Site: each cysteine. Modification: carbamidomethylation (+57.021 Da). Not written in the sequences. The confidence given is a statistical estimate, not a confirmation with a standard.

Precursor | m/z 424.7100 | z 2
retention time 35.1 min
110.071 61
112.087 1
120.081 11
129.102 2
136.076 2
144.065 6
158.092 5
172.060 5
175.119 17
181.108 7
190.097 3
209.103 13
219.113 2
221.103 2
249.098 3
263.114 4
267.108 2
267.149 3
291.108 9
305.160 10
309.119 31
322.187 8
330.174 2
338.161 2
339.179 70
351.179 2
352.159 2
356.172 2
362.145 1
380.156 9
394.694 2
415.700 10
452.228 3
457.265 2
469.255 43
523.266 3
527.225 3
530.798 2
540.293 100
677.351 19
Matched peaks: 175.12 is y1; 322.19 is y2; 469.26 is y3; 540.29 is y4; 677.35 is y5; 339.18 is y5²⁺; 172.06 is b1; 309.12 is b2; 380.16 is b3; 527.23 is b4; 158.09 is y1-NH3; 305.16 is y2-NH3; 452.23 is y3-NH3; 523.27 is y4-NH3; 291.11 is b2-H2O; 362.15 is b3-H2O; 144.07 is a1; 352.16 is a3; 415.70 is prec-H2O²⁺; 181.11 is int(HA-CO); 209.10 is int(HA); 219.11 is int(AF); 356.17 is int(HAF); 110.07 is Imm-H; 112.09 is Imm-R-NH3; 120.08 is Imm-F
First choice: (+42.01)-EHAFFR
ID confidence: 0.90
Calculated monoisotopic mass: 847.3977 Da | Bond coverage: 5 of 5 | Order not fixed by the main ion series: none

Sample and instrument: Derived from Homo sapiens. The proteins underwent trypsin digestion. Ion dissociation was performed by HCD.